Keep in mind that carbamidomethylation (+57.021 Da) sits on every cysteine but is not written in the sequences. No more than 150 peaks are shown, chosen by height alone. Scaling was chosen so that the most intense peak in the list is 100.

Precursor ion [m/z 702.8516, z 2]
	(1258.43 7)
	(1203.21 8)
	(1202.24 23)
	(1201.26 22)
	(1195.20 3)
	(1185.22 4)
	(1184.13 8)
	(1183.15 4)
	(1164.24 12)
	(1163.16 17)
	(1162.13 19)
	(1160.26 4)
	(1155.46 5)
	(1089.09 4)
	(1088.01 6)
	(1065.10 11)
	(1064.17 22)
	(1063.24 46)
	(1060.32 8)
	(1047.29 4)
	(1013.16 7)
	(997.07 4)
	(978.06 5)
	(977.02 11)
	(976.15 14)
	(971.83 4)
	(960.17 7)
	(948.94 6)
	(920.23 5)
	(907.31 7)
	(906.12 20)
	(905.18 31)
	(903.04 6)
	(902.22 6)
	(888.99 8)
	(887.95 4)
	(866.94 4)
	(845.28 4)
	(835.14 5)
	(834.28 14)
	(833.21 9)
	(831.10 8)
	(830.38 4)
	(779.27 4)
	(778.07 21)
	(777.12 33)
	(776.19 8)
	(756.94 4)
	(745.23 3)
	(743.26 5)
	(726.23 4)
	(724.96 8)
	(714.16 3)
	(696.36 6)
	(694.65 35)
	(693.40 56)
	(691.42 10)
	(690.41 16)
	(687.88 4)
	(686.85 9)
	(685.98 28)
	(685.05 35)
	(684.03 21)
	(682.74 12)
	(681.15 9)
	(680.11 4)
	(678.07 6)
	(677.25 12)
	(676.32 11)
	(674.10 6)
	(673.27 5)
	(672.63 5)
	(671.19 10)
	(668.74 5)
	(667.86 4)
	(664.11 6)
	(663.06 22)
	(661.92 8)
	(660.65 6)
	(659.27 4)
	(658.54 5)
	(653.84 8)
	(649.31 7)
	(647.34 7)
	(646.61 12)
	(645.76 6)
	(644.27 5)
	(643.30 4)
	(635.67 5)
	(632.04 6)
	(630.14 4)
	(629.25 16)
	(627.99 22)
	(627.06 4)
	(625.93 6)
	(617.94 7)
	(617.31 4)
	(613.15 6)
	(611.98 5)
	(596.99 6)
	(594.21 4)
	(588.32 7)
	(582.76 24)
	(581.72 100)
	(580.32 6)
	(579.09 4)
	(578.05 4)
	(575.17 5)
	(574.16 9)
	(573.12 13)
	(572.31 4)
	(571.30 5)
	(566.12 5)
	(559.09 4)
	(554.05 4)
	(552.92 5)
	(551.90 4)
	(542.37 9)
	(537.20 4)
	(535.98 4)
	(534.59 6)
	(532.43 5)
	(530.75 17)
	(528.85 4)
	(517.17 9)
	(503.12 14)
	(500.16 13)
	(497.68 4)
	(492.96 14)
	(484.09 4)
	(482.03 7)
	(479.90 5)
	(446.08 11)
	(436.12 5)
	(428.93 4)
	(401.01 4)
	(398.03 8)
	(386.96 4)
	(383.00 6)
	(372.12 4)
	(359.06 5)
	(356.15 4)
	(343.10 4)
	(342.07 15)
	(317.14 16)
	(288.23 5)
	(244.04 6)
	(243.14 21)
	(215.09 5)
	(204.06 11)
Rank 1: IEVSAQNCWIGK
How sure: confident
Lower-ranked matches: none found
Elemental formula: C61H97N17O19S | Theoretical neutral mass: 1403.6867 Da | Error: +1.4 ppm | Bond coverage: 10 of 11 | Measured neutral mass: 1403.689 Da | Stretches of unproven order: I1-E2
Peak annotations: 204.06 = y2 | 317.14 = y3 | 503.12 = y4 | 663.06 = y5 | 777.12 = y6 | 905.18 = y7 | 976.15 = y8 | 1063.24 = y9 | 1162.13 = y10 | 581.72 = y10 2+ | 342.07 = b3 | 428.93 = b4 | 500.16 = b5 | 627.99 = b6 | 902.22 = b8 | 1201.26 = b10 | 1258.43 = b11 | 482.03 = b5-H2O | 401.01 = a4 | 693.40 = prec-H2O 2+ | 694.65 = prec-NH3 2+ | 664.11 = y5 isotope | 778.07 = y6 isotope | 906.12 = y7 isotope | 977.02 = y8 isotope | 1064.17 = y9 isotope | 1163.16 = y10 isotope

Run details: The enzyme used for digestion was trypsin. Fragmentation | CID. MS2 resolution: low (0.5 m/z tolerance).